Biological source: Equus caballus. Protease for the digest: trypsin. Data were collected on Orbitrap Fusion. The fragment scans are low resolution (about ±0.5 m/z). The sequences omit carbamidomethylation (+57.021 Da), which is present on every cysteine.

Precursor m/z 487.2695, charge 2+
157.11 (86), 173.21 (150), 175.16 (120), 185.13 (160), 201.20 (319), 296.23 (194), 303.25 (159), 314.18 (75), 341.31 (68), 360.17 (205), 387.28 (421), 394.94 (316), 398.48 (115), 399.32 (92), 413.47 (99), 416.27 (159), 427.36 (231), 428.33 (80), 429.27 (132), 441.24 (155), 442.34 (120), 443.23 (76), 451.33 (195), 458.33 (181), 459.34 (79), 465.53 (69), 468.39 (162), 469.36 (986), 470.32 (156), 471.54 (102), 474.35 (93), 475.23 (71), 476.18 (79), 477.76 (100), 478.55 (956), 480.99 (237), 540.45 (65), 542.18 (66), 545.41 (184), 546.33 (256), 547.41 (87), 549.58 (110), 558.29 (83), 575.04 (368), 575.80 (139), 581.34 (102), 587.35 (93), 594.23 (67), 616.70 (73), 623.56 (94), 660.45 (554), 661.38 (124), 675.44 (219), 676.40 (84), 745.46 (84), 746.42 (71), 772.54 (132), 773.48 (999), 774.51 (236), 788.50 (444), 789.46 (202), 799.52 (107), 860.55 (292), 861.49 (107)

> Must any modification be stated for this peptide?
No modifications to list.

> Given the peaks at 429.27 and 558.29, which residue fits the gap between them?
That is a gap of 129.02, so it matches glutamate (E) (residue mass 129.04).

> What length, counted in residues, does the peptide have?
Number of residues: 8.

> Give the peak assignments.
175.16 → y1
303.25 → y2
416.27 → y3
545.41 → y4
660.45 → y5
773.48 → y6
387.28 → y6++
860.55 → y7
201.20 → b2
314.18 → b3
429.27 → b4
558.29 → b5
799.52 → b7
296.23 → b3-H2O
540.45 → b5-H2O
173.21 → a2
478.55 → prec-H2O++
661.38 → y5 isotope
774.51 → y6 isotope
861.49 → y7 isotope

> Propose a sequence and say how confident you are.
LSLDELQR
Match probability: 0.99

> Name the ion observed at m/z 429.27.
Identity of m/z 429.27: b4 - the first 4 residues (LSLD), charge 1+.

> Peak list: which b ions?
b2, b3, b4, b5 and b7.